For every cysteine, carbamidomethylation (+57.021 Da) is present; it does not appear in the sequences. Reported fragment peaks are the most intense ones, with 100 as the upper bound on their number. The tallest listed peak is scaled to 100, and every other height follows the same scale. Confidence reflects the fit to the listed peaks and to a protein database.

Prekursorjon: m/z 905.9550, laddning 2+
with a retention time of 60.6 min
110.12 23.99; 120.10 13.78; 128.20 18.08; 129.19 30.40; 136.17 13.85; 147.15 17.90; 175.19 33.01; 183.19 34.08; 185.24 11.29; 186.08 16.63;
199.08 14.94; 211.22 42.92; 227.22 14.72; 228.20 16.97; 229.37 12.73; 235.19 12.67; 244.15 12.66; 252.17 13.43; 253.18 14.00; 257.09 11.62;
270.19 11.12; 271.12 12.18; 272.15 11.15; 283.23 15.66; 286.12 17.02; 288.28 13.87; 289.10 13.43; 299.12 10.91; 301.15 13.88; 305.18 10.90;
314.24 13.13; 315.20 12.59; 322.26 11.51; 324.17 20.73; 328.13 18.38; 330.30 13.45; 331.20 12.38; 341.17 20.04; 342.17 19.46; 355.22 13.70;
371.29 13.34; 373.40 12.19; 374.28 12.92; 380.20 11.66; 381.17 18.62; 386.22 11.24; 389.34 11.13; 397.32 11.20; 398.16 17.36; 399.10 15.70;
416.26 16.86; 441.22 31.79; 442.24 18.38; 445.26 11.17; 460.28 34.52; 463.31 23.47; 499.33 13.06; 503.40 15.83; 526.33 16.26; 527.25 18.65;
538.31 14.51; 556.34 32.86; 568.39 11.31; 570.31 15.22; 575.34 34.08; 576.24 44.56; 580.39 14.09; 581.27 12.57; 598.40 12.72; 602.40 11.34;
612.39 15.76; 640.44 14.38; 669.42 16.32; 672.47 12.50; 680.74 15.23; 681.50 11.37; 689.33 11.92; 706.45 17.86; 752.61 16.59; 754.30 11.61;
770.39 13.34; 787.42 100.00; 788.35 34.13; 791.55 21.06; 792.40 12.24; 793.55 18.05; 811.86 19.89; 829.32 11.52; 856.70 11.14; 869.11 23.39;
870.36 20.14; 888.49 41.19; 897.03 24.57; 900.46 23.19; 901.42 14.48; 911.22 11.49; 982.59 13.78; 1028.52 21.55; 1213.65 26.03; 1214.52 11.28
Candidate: none found

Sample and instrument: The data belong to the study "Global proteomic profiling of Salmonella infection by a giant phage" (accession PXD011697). Taxon: Salmonella phage SPN3US. Conditions of this sample: material: cells; medium: M9CA medium with glucose. Digestion of the proteins employed trypsin. For these measurements the instrument was Orbitrap Fusion Lumos. The fragment scans are low resolution (about ±0.5 m/z).